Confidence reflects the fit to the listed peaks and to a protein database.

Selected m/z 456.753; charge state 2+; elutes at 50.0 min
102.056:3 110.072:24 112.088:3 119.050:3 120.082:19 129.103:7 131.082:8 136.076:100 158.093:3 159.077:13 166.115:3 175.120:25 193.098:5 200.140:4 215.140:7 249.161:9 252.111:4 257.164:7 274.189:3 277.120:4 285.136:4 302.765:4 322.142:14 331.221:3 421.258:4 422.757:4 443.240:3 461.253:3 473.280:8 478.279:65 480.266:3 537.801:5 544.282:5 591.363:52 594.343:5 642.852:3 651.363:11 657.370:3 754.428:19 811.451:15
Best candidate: TGYLGFVR
How sure: 99%
Modified residues: none; Chemical formula: C43H65N11O11; Backbone bonds with an ion: 7 of 7; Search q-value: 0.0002; Precursor neutral mass: 911.491 Da; Residues whose order the peaks leave open: none
Fragment matches: y1 (175.120) | y2 (274.189) | y3 (421.258) | y4 (478.279) | y5 (591.363) | y6 (754.428) | y7 (811.451) | b2 (159.077) | b3 (322.142) | y1-NH3 (158.093) | y2-NH3 (257.164) | y4-NH3 (461.253) | a2 (131.082) | imm. R-NH3 (112.088) | imm. F (120.082) | imm. Y (136.076)

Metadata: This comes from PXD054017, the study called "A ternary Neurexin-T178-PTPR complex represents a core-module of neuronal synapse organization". Species listed for the study: Mus musculus and Rattus norvegicus. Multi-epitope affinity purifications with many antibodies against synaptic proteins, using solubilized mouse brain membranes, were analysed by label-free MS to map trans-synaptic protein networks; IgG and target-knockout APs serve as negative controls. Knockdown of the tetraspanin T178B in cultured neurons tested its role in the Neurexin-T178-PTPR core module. Enzymatic digestion was performed using trypsin. Fragmentation by HCD.